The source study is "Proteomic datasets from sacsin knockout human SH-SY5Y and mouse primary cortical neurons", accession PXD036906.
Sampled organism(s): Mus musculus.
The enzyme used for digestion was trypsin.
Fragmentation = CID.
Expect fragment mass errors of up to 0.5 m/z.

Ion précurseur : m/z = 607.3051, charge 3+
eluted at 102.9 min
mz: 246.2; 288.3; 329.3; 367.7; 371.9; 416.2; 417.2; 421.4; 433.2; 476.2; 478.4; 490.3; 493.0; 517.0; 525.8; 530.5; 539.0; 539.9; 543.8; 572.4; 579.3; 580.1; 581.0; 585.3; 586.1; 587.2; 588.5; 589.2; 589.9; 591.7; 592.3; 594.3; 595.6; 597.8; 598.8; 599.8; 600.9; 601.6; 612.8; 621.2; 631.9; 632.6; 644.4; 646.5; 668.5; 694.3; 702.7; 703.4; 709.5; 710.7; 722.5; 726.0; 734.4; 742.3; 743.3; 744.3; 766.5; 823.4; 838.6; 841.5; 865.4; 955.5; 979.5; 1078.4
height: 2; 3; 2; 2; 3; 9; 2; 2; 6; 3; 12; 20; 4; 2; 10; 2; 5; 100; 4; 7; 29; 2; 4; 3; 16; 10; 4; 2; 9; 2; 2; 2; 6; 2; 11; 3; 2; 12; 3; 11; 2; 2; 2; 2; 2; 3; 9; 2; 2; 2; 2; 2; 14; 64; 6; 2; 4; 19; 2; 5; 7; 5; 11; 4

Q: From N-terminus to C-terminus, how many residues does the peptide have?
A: Residue count: 12.

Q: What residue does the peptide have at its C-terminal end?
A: Arginine [R].

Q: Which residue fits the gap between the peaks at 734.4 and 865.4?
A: Observed 131.0, residue mass 131.0, matched to methionine (M).

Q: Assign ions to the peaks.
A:
416.2 → y3 +QIR
579.3 → y4 +Y
742.3 → y5 +Y
841.5 → y6 +V
421.4 → y6++
955.5 → y7 +N
478.4 → y7++
543.8 → y8++ +M
734.4 → b4
865.4 → b5 +M
979.5 → b6 +N
490.3 → b6++
539.9 → b7++ +V
621.2 → b8++ +Y
702.7 → b9++ +Y
823.4 → b11++ +QI
601.6 → p-H2O+++
417.2 → y3 iso1
580.1 → y4 iso1
743.3 → y5 iso1

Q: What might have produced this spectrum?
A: [TMT6plex]-NQDFMNVYYQIR (very high)

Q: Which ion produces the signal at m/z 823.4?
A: The peak at m/z 823.4 is the ion b11++, which here means the first 11 residues (NQDFMNVYYQI), charge 2+.

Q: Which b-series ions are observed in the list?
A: b4, b5, b6, b7, b8, b9 and b11.

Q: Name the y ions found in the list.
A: y3, y4, y5, y6, y7 and y8.